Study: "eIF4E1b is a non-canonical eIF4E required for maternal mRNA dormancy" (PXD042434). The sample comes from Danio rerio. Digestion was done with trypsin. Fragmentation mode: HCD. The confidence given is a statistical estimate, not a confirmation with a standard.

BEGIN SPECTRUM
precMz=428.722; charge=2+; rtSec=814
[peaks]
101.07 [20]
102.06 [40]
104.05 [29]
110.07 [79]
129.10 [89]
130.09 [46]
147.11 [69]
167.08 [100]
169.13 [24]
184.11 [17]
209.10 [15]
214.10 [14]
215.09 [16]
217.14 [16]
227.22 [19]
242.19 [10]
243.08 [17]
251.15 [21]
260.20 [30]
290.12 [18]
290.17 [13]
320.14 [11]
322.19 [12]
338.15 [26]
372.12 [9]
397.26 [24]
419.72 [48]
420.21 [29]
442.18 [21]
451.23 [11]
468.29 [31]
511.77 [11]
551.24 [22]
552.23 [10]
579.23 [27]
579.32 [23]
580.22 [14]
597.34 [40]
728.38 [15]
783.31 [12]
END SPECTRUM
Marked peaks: 129.10 y1-H2O; 110.07 immonium H; 147.11 y1; 419.72 prec-H2O 2+; 130.09 y1-NH3; 102.06 immonium E; 597.34 y5; 468.29 y4; 260.20 y2; 104.05 immonium M; 420.21 prec-NH3 2+; 579.23 b5-H2O; 338.15 EAH internal; 397.26 y3; 579.32 y5-H2O; 251.15 HL internal; 442.18 b4-H2O; 101.07 a1; 290.12 b5-H2O 2+; 243.08 b2-NH3; 209.10 AH internal; 728.38 y6; 580.22 b5-NH3; 290.17 y5-H2O 2+; 322.19 AHL internal; 320.14 EAH-H2O internal; 451.23 EAHL internal; 242.19 y2-H2O; 372.12 b3-NH3
Best hit: QMEAHLK, probability 99%
Modifications: none
Formula: C36H61N11O11S
Bond coverage: 6 of 6
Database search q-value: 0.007
Protein's organism: Danio rerio
Precursor neutral mass: 855.429 Da
Order taken from the database: none